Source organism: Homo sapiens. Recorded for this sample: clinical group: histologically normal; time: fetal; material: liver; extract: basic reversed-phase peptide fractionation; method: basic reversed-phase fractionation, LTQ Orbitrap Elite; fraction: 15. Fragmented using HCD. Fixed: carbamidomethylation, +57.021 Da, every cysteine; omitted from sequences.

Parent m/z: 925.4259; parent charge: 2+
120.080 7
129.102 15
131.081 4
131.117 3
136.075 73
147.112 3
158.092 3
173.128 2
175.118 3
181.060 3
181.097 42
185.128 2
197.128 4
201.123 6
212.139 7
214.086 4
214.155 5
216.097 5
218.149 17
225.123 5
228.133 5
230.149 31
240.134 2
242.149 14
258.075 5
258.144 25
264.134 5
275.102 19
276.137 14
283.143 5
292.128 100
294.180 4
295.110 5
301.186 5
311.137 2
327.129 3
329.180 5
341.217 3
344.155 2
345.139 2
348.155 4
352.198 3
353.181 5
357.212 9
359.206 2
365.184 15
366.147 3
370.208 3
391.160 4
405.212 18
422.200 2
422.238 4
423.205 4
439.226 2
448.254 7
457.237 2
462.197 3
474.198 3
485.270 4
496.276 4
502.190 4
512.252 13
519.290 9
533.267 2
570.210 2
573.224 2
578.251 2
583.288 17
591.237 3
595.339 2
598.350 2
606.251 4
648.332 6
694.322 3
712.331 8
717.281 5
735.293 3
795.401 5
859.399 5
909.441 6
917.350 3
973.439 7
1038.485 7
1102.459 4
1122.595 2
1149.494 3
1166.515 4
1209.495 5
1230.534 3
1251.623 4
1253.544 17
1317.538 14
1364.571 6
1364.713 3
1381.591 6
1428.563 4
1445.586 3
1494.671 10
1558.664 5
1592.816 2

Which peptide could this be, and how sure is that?
- YQLQSQENFEAFM(+15.99)KA	0.99

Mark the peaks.
ion	m/z
b2	292.13
Y immonium	136.08
b2-17	275.10
b3	405.21
y2	218.15
y5	583.29
y3	365.18
internal QL	242.15
internal M(+15.99)K	276.14
y4	512.25
y5-64	519.29
y6	712.33
F immonium	120.08
y9-64	1038.49
y4-64	448.25
y8	973.44
y2-17	201.12
y8-64	909.44
y6-64	648.33
a2	264.13
internal FM(+15.99)	295.11
y3-64	301.19
internal LQS	329.18
internal QL-28	214.16
y7-64	795.40
internal QS	216.10
y7	859.40
y3-17	348.16
internal FM(+15.99)K	423.21
internal ENF	391.16
internal SQE-18	327.13
internal AFM(+15.99)	366.15
internal QLQ	370.21
y6-18	694.32
internal NFEA	462.20
y10	1230.53
b4	533.27
internal QSQ	344.16
internal SQE	345.14
internal QLQS	457.24

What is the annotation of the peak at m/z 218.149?
The signal at m/z 218.149 is annotated y2: the last 2 residues (KA), charge 1+.

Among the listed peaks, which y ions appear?
y2, y3, y4, y5, y6, y7, y8 and y10.

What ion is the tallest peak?
The peak at m/z 292.128 comes from b2, that is, the first 2 residues (YQ), charge 1+.